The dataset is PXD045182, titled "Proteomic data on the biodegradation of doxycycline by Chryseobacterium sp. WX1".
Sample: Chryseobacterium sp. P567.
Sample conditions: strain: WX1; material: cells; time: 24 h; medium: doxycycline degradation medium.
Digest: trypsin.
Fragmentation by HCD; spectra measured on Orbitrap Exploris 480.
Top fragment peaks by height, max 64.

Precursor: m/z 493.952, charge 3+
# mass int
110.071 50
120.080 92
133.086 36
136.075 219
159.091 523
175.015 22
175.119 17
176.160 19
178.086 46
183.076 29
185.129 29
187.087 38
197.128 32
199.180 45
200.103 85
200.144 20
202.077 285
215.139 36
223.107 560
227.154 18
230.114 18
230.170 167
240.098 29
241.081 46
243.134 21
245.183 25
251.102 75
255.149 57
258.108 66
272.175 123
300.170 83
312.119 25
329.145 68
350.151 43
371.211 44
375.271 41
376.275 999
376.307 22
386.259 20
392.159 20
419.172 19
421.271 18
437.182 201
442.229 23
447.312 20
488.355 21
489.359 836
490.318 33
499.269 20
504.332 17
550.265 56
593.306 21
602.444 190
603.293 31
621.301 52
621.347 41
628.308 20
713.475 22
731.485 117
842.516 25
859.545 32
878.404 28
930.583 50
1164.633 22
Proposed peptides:
1. SYWLAQELIK(+229.16) 99%
Formula: C68[13C]4H111N14[15N]O18; Monoisotopic mass: 1478.8336 Da; Share of listed intensity explained: 80%
Ion assignments: imm(Y) = 136.075, imm(W) = 159.091, int LA = 185.129, int AQ = 200.103, int EL-CO = 215.139, a2 = 223.107, int QE-CO = 230.114, tag ion = 230.170, int QE-H2O = 240.098, int EL = 243.134, y2^2 = 245.183, b2 = 251.102, int QE = 258.108, int WL-CO = 272.175, int WL = 300.170, int AQE = 329.145, int YW = 350.151, y1 = 376.275, b3-H2O = 419.172, y5-H2O^2 = 421.271, b3 = 437.182, int LAQE = 442.229, y2 = 489.359, int WLAQ = 499.269, b4 = 550.265, a5 = 593.306, y3 = 602.444, b5-H2O = 603.293, b5 = 621.301, y4-H2O = 713.475, y4 = 731.485, y5-NH3 = 842.516, y5 = 859.545, b7 = 878.404, y6 = 930.583